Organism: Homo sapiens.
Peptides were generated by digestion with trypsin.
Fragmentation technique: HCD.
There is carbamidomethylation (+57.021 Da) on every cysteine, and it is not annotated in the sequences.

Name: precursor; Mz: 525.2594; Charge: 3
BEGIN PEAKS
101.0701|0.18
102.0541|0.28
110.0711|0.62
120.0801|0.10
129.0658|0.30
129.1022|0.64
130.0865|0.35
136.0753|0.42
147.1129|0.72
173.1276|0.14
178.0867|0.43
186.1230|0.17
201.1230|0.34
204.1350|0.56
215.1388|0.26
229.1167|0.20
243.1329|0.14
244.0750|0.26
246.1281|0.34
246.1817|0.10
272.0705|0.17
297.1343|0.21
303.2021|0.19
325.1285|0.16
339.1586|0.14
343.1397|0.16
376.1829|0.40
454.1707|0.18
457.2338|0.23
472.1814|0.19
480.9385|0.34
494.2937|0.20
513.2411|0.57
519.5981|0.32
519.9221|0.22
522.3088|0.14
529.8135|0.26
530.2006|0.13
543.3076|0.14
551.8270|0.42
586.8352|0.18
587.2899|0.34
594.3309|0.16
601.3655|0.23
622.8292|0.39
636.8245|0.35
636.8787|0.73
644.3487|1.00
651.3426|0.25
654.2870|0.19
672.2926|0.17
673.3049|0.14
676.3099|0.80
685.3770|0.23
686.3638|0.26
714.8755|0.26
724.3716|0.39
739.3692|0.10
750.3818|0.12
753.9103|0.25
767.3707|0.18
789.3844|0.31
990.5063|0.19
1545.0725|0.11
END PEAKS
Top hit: (+42.01)-YHEISIIYHNDK
Assignment confidence: secure, 99%
Modified residues: acetylation on the N-terminus
Molecular formula: C72H104N18O22
Calculated mass: 1572.7573 Da
Precursor mass error: -0.6 ppm
Matched intensity: 37%
Backbone bonds with an ion: 8 of 11
Residues the ladder does not order: Y1-H2, I4-S5, N10-D11
What each peak is: 147.1129 y1; 376.1829 y3; 513.2411 y4; 676.3099 y5; 789.3844 y6; 343.1397 b2; 472.1814 b3; 672.2926 b5; 129.1022 y1-H2O; 130.0865 y1-NH3; 325.1285 b2-H2O; 454.1707 b3-H2O; 654.2870 b5-H2O; 767.3707 b6-H2O; 178.0867 a1; 530.2006 int YHND; 102.0541 immonium E; 110.0711 immonium H; 136.0753 immonium Y